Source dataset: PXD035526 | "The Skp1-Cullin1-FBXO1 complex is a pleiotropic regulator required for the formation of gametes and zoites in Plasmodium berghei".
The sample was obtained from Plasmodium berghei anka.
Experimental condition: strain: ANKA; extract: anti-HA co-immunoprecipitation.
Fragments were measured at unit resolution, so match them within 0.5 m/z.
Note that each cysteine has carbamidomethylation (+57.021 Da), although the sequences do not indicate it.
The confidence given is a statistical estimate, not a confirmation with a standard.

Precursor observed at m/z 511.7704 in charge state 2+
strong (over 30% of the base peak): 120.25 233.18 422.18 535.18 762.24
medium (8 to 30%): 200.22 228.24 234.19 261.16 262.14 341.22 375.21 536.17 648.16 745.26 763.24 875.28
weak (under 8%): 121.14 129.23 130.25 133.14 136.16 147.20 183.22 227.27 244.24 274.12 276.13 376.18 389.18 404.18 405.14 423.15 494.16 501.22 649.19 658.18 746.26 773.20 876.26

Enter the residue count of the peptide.
Residues: 8.

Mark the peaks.
147.20  y1 +K
422.18  y3 +CD
535.18  y4 +L
648.16  y5 +I
762.24  y6 +N
875.28  y7 +I
261.16  b2 +FI
375.21  b3 +N
404.18  y3-H2O
745.26  y6-NH3
233.18  a2
376.18  b3 iso1
423.15  y3 iso1
536.17  y4 iso1
649.19  y5 iso1
746.26  y6-NH3 iso1
763.24  y6 iso1

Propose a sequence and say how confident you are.
FINILCDK, probability 0.99

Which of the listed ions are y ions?
y1, y3, y4, y5, y6 and y7.

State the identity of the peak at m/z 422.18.
Ion: y3. m/z: 422.18. Corresponds to the last 3 residues (CDK), charge 1+.

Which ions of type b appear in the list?
b2 and b3.